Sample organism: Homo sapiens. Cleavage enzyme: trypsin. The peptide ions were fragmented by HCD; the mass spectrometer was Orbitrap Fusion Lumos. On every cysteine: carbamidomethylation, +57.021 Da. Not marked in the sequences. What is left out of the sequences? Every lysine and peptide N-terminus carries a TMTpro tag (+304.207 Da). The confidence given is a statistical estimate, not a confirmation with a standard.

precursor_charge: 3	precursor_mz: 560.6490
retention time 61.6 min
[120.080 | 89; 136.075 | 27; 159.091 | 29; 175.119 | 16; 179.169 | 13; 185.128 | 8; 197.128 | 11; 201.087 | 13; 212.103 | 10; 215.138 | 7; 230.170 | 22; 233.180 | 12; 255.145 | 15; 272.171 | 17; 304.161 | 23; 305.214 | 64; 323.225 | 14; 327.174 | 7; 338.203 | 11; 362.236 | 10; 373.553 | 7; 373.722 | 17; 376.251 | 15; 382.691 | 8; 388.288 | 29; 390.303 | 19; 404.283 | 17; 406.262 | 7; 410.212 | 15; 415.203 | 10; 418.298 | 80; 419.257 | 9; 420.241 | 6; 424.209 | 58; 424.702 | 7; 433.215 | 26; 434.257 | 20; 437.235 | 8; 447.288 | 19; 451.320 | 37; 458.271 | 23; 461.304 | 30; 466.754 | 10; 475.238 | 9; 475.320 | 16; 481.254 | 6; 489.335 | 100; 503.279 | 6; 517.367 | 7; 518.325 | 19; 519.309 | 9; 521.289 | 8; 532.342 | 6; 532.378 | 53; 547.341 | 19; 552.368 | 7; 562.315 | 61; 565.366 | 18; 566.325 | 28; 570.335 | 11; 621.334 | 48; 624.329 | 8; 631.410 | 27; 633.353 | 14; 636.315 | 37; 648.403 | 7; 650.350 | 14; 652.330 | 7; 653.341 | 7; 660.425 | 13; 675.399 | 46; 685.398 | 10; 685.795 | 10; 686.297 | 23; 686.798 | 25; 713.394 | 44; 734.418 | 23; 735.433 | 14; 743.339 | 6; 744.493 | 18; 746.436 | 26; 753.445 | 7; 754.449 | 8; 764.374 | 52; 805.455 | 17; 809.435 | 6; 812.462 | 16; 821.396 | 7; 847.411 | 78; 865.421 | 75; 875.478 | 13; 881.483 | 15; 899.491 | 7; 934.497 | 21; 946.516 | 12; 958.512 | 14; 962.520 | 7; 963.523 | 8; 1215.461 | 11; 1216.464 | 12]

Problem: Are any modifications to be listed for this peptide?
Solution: No, none.

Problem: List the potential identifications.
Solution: AADIAEALYSVPR (0.99)

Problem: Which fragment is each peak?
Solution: 175.119 y1, 272.171 y2, 458.271 y4, 621.334 y5, 734.418 y6, 805.455 y7, 934.497 y8, 376.251 b1, 447.288 b2, 562.315 b3, 675.399 b4, 746.436 b5, 875.478 b6, 946.516 b7, 255.145 y2-NH3, 136.075 immonium Y, 305.214 cleaved tag

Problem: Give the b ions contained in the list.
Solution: b1, b2, b3, b4, b5, b6 and b7.

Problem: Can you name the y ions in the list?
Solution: y1, y2, y4, y5, y6, y7 and y8.